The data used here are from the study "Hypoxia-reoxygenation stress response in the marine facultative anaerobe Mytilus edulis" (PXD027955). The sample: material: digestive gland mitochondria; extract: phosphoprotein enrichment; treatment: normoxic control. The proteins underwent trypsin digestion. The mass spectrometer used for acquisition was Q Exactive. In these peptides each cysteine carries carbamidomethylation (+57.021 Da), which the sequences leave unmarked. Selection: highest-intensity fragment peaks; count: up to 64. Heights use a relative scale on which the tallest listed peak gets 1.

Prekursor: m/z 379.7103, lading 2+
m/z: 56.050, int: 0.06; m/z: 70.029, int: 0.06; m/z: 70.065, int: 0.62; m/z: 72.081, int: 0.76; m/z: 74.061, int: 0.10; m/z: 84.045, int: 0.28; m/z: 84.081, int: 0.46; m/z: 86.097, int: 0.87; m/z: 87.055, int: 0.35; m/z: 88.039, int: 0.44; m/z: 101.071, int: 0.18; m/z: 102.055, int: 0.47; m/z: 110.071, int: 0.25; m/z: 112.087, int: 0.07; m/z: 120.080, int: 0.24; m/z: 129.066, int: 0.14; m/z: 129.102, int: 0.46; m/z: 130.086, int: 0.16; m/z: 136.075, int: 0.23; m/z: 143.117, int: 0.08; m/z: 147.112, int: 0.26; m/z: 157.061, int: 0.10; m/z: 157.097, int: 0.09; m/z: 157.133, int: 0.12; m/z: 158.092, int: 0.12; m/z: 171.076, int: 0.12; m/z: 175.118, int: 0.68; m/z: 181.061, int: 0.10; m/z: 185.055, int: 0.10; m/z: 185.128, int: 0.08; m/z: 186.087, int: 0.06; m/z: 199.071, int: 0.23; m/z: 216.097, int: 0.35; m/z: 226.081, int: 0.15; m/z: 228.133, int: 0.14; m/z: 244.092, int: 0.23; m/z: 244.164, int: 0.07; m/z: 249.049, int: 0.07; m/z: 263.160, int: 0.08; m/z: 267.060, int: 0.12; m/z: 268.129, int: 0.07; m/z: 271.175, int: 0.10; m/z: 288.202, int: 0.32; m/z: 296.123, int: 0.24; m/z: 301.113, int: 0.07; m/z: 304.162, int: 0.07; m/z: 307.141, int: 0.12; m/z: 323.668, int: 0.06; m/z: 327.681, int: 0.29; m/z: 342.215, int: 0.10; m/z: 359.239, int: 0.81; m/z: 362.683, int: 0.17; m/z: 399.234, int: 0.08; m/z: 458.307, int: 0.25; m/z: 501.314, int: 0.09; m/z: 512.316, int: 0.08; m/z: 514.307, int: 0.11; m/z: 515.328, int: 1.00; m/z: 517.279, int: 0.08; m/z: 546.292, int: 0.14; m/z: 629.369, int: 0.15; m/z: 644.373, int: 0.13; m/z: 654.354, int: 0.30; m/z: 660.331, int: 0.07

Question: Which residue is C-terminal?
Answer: It is arginine (R).

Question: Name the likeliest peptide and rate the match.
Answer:
1. NEGVAIR: 0.99

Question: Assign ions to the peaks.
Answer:
* 72.081 = V immonium
* 84.045 = E-H2O immonium
* 86.097 = L/I immonium
* 87.055 = a1
* 102.055 = E immonium
* 112.087 = R-NH3 immonium
* 129.102 = internal-GV-CO
* 157.097 = internal-GV
* 157.133 = internal-AI-CO
* 158.092 = y1-NH3
* 175.118 = y1
* 185.128 = internal-AI
* 216.097 = a2
* 226.081 = b2-H2O
* 228.133 = internal-GVA
* 244.092 = b2
* 271.175 = y2-NH3
* 288.202 = y2
* 301.113 = b3
* 342.215 = y3-NH3
* 359.239 = y3
* 458.307 = y4
* 515.328 = y5
* 644.373 = y6

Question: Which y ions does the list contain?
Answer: y1, y2, y3, y4, y5 and y6.